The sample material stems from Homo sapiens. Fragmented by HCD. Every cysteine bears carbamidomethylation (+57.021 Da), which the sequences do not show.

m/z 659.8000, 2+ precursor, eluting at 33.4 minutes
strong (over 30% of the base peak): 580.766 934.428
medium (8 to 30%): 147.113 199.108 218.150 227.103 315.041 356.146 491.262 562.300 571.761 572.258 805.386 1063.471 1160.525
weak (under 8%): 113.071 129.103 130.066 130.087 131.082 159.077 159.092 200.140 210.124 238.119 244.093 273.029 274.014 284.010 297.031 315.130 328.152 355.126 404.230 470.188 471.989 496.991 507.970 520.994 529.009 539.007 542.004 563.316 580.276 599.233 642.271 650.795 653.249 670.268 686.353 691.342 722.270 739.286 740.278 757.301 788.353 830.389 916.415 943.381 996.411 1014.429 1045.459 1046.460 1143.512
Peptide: GTPEENQ[Deamidated]ASWAK
Probability: 0.98
Competing matches: none in contention
Mods: deamidation on Q7 | Calculated mass: 1317.5837 Da | Source protein: Jupiter microtubule associated homolog 1 (JPT1, Q9UK76) | Observed mass: 1317.585 Da
Labelled peaks: 129.103 y1-H2O; 130.087 y1-NH3; 131.082 a2; 147.113 y1; 159.077 b2; 159.092 imm. W; 199.108 int(TP); 200.140 y2-H2O; 218.150 y2; 227.103 int(PE); 238.119 b3-H2O; 244.093 int(EN); 315.130 int(NQ[Deamidated]A); 328.152 int(TPE); 356.146 int(PEE); 404.230 y3; 470.188 int(PEEN); 491.262 y4; 562.300 y5; 571.761 y10-H2O++; 572.258 y10-NH3++; 580.766 y10++; 599.233 int(PEENQ[Deamidated]); 650.795 p-H2O++; 670.268 int(PEENQ[Deamidated]A); 691.342 y6; 739.286 b7-H2O; 740.278 b7-NH3; 757.301 b7; 788.353 y7-NH3; 805.386 y7; 916.415 y8-H2O; 934.428 y8; 1045.459 y9-H2O; 1046.460 y9-H2O iso1; 1063.471 y9; 1160.525 y10